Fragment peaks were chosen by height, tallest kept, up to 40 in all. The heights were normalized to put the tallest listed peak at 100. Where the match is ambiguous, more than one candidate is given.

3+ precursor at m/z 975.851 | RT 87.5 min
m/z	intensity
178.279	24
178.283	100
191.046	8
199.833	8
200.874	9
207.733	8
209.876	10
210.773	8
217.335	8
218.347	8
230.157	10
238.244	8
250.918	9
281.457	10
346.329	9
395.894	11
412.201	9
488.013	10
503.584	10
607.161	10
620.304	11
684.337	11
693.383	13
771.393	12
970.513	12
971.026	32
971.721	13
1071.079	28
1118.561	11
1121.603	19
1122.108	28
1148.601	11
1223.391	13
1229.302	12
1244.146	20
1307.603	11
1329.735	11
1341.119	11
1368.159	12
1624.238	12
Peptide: (pyro)-QTLLNMTSLSINEINIHIVGIQFDTK
Confidence: 60%
Fragment assignments: 971.026: y17++ | 1071.079: y19++ | 1121.603: y20++ | 1244.146: y22++ | 684.337: b6 | 620.304: y5-H2O | 1122.108: y20++ M+1

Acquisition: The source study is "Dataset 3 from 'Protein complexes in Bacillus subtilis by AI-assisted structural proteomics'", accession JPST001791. Taxon: Bacillus subtilis subsp. subtilis str. 168. The sample: strain: 168; material: cells, soluble proteome; treatment: in-cell crosslinking with DSSO; extract: crosslinked peptides enriched by cation exchange and size exclusion chromatography. Digested with trypsin. Which instrument? Orbitrap Fusion Lumos.